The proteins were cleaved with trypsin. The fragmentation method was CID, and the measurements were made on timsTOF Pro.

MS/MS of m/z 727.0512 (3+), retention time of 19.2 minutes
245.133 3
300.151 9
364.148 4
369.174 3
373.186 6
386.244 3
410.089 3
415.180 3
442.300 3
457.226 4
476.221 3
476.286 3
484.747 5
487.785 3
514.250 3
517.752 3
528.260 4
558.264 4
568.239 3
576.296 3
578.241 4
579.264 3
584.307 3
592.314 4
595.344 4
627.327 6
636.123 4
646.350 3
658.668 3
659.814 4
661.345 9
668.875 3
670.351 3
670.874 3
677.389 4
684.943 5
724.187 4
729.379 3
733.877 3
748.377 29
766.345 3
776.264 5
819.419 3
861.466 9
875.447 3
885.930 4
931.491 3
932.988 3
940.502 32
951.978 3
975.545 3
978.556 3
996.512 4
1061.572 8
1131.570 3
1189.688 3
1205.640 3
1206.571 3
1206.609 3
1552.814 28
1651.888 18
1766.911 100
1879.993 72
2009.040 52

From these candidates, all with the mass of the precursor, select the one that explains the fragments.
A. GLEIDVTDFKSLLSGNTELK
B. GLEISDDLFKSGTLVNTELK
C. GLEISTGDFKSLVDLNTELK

Option A, GLEIDVTDFKSLLSGNTELK. Tally of matched b and y ions: 17 for A, 10 for B and 6 for C.

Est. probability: 0.99
Assigned peaks: b3 (300.151) | internal TDF (364.148) | internal KSLL (442.300) | internal EIDV (457.226) | internal FKSL (476.286) | y9++ (487.785) | b5 (528.260) | y11++ (595.344) | b6 (627.327) | y6 (661.345) | y12++ (668.875) | y18+++ (670.351) | y7 (748.377) | y8 (861.466) | y16-NH3++ (875.447) | y17-H2O++ (931.491) | y17++ (940.502) | b18-NH3++ (951.978) | y18-NH3++ (996.512) | y10 (1061.572) | y11 (1189.688) | y14 (1552.814) | y15 (1651.888) | y16 (1766.911) | y17 (1879.993) | y18 (2009.040)